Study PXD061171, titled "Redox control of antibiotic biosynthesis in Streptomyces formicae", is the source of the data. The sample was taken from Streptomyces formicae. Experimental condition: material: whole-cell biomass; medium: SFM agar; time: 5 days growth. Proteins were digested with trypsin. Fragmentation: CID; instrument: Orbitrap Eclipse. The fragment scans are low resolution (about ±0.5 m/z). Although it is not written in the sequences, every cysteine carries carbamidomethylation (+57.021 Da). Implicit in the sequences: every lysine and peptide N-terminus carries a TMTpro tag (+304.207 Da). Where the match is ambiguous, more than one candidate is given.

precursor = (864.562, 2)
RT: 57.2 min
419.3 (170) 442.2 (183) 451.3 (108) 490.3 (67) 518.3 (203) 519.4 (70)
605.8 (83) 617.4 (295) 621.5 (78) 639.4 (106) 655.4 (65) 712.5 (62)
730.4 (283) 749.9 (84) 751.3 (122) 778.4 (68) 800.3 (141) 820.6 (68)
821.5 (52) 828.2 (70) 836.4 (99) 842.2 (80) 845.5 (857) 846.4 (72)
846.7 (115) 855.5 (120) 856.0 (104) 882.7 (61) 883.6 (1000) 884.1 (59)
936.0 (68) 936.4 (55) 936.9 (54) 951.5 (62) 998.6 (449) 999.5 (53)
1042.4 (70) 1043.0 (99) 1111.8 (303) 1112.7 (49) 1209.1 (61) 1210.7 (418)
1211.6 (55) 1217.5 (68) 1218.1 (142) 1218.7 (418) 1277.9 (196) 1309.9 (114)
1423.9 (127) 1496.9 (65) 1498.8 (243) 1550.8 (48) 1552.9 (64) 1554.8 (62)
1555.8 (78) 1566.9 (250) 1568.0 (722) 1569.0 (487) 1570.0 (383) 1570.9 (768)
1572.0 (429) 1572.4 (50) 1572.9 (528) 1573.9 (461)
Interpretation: NVVIDKK (99%)
Mods: only the fixed ones | Elemental formula: C60[13C]21H141N13[15N]6O20 | Calculated monoisotopic mass: 1727.1127 Da | Explained intensity: 42% | Backbone bonds with an ion: 6 of 6 | Precursor neutral mass: 1727.109 Da | Residues whose order the peaks leave open: none
Ion assignments: 419.3 b1, 451.3 y1, 490.3 a2, 518.3 b2, 519.4 b2 13C, 605.8 y5(2+), 617.4 b3, 639.4 b6(2+), 655.4 y6(2+), 712.5 b4-H2O, 730.4 b4, 845.5 b5, 846.4 b5 13C, 855.5 prec-H2O(2+), 883.6 y2, 998.6 y3, 999.5 y3 13C, 1111.8 y4, 1112.7 y4 13C, 1210.7 y5, 1211.6 y5 13C, 1277.9 b6, 1309.9 y6